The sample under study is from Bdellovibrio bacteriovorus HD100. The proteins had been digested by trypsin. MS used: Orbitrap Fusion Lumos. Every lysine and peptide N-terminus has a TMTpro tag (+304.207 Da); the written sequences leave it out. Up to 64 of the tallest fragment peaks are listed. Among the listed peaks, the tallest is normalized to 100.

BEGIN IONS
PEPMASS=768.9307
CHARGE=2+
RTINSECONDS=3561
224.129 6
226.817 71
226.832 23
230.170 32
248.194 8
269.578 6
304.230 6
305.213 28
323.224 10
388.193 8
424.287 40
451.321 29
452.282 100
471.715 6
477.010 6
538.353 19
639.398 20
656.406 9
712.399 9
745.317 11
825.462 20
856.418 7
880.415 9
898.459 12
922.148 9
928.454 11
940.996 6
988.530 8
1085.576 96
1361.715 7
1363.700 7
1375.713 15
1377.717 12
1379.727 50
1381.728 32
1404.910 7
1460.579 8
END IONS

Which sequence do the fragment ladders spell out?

Precursor m/z 768.9307, charge 2+, neutral mass 1535.847 Da.

y ions: C-terminus first, starting mass water plus a proton (19.018):
y1 451.321: +432.303 = K(+304.21)
y2 538.353: +87.032 = S
y3 639.398: +101.045 = T
y 825.462: +186.064 = possibly W, or A + D, or E + G
y 988.530: +163.068 = Y
y 1085.576: +97.046 = P
Between the last y ion and the whole peptide (MH+): 451.28 = F with the terminal +304.21

Start at 1.007 (a proton) and follow the b series from the N-terminus:
b1 452.282: +451.275 = F with the terminal +304.21
b3 712.399: +260.117 = possibly L/I + M(+15.99), or P + Y
b 898.459: +186.060 = possibly W, or A + D, or E + G
Subtract the last b ion from the whole peptide (MH+, less water): 620.38 = unidentified residues

From these steps alone: FPY<gap 186.060>TSK.

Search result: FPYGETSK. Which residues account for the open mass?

186.060 Da is GE, whose residues add up to 186.064.
The peptide's calculated mass is 1535.848 Da.

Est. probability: 99%
Fragment matches: b1 (452.282) | y7 (1085.576) | a1 (424.287) | y1 (451.321) | tag ion (305.213) | y5 (825.462) | y3 (639.398) | y2 (538.353) | b5 (898.459) | b3 (712.399) | y6 (988.530)